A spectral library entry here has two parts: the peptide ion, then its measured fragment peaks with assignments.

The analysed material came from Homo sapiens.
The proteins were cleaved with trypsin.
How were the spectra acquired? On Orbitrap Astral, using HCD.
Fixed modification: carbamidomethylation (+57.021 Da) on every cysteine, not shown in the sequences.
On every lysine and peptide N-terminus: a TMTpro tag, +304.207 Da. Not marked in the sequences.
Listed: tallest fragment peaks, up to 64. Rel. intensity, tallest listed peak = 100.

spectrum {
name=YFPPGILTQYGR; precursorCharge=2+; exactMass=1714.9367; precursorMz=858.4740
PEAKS
112.086 (14) <immonium R-NH3>
120.080 (13) <immonium F>
136.076 (6) <immonium Y>
155.082 (6) <internal-PG>
175.120 (28) <y1>
230.170 (24)
251.112 (6)
268.164 (7) <internal-PGI>
305.213 (37) <whole tag>
323.226 (6)
337.222 (14)
365.218 (9) <internal-PPGI>
388.743 (6)
391.165 (8)
395.202 (7) <y3>
418.299 (9)
440.284 (56) <a1>
467.280 (8)
468.277 (69) <b1>
478.301 (19) <internal-PPGIL>
499.780 (6)
505.328 (6)
512.286 (7)
523.262 (10) <y4>
561.336 (7)
579.347 (6) <internal-PPGILT>
587.360 (10)
615.345 (38) <b2>
624.305 (8) <y5>
684.717 (8)
732.444 (6)
737.392 (11) <y6>
769.783 (7)
776.482 (7)
812.490 (6)
831.483 (8)
838.268 (16)
842.480 (11)
866.471 (8) <b5>
907.497 (8) <y8>
939.948 (7)
944.516 (12)
954.453 (5)
979.562 (24) <b6>
1004.559 (38) <y9>
1041.571 (12)
1050.546 (6)
1059.600 (5)
1083.597 (7) <y10-H2O>
1084.576 (26) <y10-NH3>
1095.056 (9)
1101.603 (100) <y10>
1164.591 (6)
1231.639 (6) <y11-NH3>
1248.680 (29) <y11>
1265.713 (6)
1411.741 (6)
1486.779 (19)
1542.814 (9)
1553.817 (25)
1556.805 (12)
1557.828 (19)
1558.819 (61)
1560.829 (50)
}
Chance of being right: 99%

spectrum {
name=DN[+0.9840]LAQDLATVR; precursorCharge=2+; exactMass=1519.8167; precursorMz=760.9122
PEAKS
110.071 (33)
120.080 (12)
148.060 (13)
174.153 (17)
175.117 (14) <y1>
226.082 (18)
230.169 (14)
258.142 (10)
263.142 (14)
274.688 (11)
296.104 (21)
313.188 (10) <internal-LAQ>
339.164 (12)
375.231 (10) <y3>
388.290 (10)
412.190 (18)
420.240 (14) <b1>
423.194 (11)
429.246 (20) <y4-NH3>
433.314 (10)
441.216 (11)
445.219 (15)
451.317 (19)
476.532 (32)
481.740 (22)
522.172 (11)
535.268 (18) <b2>
555.309 (13)
559.352 (100) <y5>
598.391 (16)
606.336 (20)
648.353 (15) <b3>
674.380 (20) <y6>
691.402 (26)
698.397 (12)
727.364 (15)
732.466 (15)
751.905 (34) <precursor-H2O²⁺>
782.368 (32)
791.323 (11)
797.345 (21)
911.939 (12)
955.540 (17)
968.551 (13) <y9-H2O>
986.454 (14)
986.561 (39) <y9>
1002.493 (11)
1059.561 (15)
1081.254 (38)
1123.646 (19)
1153.221 (15)
1216.628 (16)
1229.633 (25) <b9-H2O>
1271.640 (14)
1272.623 (10)
1291.661 (22)
1348.678 (11)
1358.706 (30)
1360.696 (22)
1361.676 (10)
1363.694 (24)
1364.699 (43)
1365.699 (62)
1404.699 (10)
}
Chance of being right: 99%